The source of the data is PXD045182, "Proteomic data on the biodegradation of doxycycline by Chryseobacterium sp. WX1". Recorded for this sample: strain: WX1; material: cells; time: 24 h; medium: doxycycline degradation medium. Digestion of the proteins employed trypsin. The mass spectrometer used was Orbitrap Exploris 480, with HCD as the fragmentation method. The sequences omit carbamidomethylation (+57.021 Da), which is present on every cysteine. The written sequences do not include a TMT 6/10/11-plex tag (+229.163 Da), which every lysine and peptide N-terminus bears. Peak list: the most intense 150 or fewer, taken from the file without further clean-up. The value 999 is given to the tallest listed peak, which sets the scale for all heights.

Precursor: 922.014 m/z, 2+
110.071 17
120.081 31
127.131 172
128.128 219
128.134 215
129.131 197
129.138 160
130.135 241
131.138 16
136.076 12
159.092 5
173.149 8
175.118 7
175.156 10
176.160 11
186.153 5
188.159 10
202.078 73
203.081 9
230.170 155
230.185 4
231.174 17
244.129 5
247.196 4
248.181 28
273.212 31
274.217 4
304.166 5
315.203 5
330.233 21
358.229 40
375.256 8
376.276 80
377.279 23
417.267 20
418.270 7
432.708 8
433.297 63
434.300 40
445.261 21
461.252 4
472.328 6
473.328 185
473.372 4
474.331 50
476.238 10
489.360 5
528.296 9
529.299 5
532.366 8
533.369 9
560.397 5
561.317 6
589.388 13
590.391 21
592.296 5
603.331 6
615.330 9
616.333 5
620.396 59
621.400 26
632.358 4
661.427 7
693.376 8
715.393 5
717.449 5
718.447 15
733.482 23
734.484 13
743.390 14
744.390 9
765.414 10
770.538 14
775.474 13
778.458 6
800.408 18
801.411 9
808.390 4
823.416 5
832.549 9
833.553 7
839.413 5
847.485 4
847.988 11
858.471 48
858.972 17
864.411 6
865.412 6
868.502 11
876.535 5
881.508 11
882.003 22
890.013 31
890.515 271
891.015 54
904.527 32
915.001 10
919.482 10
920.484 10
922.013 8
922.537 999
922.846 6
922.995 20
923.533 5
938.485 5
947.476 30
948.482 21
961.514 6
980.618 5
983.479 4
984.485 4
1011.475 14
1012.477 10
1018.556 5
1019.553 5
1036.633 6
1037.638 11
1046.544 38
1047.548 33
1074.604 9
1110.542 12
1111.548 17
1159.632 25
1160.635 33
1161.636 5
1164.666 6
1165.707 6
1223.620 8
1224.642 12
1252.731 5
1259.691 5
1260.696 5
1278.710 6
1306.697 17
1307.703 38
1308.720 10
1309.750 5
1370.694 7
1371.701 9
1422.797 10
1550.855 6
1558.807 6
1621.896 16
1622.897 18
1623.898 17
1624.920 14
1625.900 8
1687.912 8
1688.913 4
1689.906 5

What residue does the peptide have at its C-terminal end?
Lysine, K.

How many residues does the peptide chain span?
12 amino acid residues.

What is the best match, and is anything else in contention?
- QSM[Oxidation]SQGFVIFPK (prob. 99%)

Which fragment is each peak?
130.135 (reporter ion), 128.128 (reporter ion), 128.134 (reporter ion), 129.131 (reporter ion), 473.328 (y2+), 127.131 (reporter ion), 129.138 (reporter ion), 230.170 (tag ion), 376.276 (y1+), 620.396 (y3+), 474.331 (y2+ isotope), 358.229 (b1+), 1046.544 (b8-CH4SO+), 1047.548 (b8-CH4SO+ isotope), 1160.635 (b9-CH4SO+ isotope), 120.081 (immonium F), 890.013 (parent-CH4SO++), 947.476 (b7-CH4SO+), 621.400 (y3+ isotope), 1159.632 (b9-CH4SO+), 733.482 (y4+), 377.279 (y1+ isotope), 445.261 (b2+), 330.233 (a1+), 948.482 (b7-CH4SO+ isotope), 417.267 (a2+), 800.408 (b6-CH4SO+), 1306.697 (b10-CH4SO+), 231.174 (tag ion isotope), 131.138 (reporter ion), 1011.475 (b7+), 743.390 (b5-CH4SO+), 734.484 (y4+ isotope), 1110.542 (b8+), 1012.477 (b7+ isotope), 832.549 (y5+), 1371.701 (b10+ isotope), 615.330 (b4-CH4SO+), 801.411 (b6-CH4SO+ isotope), 528.296 (b3-CH4SO+), 744.390 (b5-CH4SO+ isotope), 922.013 (parent++), 1223.620 (b9+), 833.553 (y5+ isotope), 418.270 (a2+ isotope), 1370.694 (b10+), 1036.633 (y7+), 865.412 (b6+ isotope), 864.411 (b6+), 616.333 (b4-CH4SO+ isotope), 529.299 (b3-CH4SO+ isotope), 304.166 (internal-GFV), 1161.636 (b9-CH4SO+ 2nd isotope), 592.296 (b3+), 983.479 (a7+), 984.485 (a7+ isotope)